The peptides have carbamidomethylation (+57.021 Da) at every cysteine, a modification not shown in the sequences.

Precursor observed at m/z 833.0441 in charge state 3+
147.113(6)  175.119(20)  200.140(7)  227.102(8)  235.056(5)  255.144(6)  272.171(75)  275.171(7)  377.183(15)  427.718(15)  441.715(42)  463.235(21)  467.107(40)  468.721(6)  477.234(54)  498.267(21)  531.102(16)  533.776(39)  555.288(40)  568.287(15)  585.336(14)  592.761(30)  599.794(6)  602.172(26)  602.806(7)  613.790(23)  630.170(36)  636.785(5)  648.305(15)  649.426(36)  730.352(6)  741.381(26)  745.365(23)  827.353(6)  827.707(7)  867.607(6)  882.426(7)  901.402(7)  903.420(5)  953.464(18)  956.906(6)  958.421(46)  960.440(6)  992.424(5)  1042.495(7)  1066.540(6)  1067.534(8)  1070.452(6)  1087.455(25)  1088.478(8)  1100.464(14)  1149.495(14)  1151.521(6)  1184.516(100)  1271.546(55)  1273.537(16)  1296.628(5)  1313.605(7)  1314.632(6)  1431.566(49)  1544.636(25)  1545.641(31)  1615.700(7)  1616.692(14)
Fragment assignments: y_1 175.119 | y_2 272.171 | y_4 498.267 | y_5 555.288 | y_7 901.402 | y_8 958.421 | y_9 1087.455 | y_10 1184.516 | y_10++ 592.761 | y_11 1271.546 | y_12 1431.566 | y_14 1615.700 | y_16++ 956.906 | y_18++ 1070.452 | y_20++ 1149.495 | b_2 200.140 | b_6 585.336 | b_7 745.365 | b_8 882.426 | b_8++ 441.715 | b_9 953.464 | b_9++ 477.234 | b_10 1066.540 | b_10++ 533.776 | b_11++ 613.790 | b_12 1313.605 | y_2-NH3 255.144 | b_9-NH3++ 468.721 | b_12-H2O++ 648.305 | internal-PE 227.102
Likeliest peptide: KATGQVCHALCSPEGCWGPEPR [99%]
Modifications: only the fixed ones; Matched intensity: 63%; Bond coverage: 16 of 21; Precursor neutral mass: 2496.110 Da

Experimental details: The sample derives from Homo sapiens. Sample details: material: cells; genotype: wild type EGFR; extract: EGFR immunoprecipitate; method: AP-MS, Q Exactive. How were the ions fragmented? By HCD.